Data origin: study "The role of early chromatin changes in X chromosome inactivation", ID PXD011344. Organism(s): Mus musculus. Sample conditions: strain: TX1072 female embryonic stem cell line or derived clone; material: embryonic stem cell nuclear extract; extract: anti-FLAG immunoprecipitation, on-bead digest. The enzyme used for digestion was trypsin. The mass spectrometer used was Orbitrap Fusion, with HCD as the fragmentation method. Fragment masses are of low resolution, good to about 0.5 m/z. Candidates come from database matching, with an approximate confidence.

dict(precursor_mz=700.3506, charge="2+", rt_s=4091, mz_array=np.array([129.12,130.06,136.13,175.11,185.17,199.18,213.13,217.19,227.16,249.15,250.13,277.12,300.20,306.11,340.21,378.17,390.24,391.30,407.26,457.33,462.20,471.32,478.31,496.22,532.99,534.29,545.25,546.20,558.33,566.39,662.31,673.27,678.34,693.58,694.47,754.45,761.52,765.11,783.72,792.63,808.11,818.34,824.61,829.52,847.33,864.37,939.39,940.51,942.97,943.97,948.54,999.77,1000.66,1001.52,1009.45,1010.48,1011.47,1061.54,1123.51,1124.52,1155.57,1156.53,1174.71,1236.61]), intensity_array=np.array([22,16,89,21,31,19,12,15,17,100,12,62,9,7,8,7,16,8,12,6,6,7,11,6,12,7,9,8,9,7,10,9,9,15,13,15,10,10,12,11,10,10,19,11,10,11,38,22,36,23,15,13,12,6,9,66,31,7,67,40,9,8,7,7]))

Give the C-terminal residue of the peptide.
The residue is lysine (K).

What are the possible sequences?
YLLADCNEAFIK, probability 99%

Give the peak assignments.
249.15 → a2
1123.51 → y10
1010.48 → y9
277.12 → b2
1124.52 → y10 isotope
939.39 → y8
1011.47 → y9 isotope
129.12 → y1-H2O
940.51 → y8 isotope
390.24 → b3
407.26 → y3
478.31 → y4
558.33 → b5-H2O

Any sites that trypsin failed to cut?
None present.